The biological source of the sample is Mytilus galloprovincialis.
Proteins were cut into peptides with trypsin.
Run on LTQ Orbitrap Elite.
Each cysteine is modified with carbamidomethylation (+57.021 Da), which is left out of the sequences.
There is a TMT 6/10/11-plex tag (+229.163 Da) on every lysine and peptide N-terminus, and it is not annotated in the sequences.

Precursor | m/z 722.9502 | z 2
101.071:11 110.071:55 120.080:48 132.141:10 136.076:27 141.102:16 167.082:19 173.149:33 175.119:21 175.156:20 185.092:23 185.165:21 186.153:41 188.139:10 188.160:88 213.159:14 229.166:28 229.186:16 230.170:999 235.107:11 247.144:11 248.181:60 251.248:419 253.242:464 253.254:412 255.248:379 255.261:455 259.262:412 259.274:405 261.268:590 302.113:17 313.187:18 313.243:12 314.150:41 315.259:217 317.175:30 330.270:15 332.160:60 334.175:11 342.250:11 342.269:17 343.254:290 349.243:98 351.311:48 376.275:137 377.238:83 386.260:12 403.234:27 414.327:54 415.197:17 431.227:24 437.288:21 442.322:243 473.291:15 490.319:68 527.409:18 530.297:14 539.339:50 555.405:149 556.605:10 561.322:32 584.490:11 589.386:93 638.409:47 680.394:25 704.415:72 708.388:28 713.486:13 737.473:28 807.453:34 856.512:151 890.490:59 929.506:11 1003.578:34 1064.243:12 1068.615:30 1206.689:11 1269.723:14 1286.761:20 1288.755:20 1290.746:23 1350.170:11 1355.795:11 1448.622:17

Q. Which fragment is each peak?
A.
376.275: y1
490.319: y2
589.386: y3
704.415: y4
890.490: y5
1003.578: y6
343.254: b1
442.322: b2
555.405: b3
856.512: b5
473.291: y2-NH3
315.259: a1
414.327: a2
527.409: a3
415.197: int. LWD
230.170: intact tag

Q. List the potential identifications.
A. LVLWDVNK
Confidence: almost certain, 99%

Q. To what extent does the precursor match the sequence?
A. We calculate m/z 722.9500, so the error is +0.2 ppm.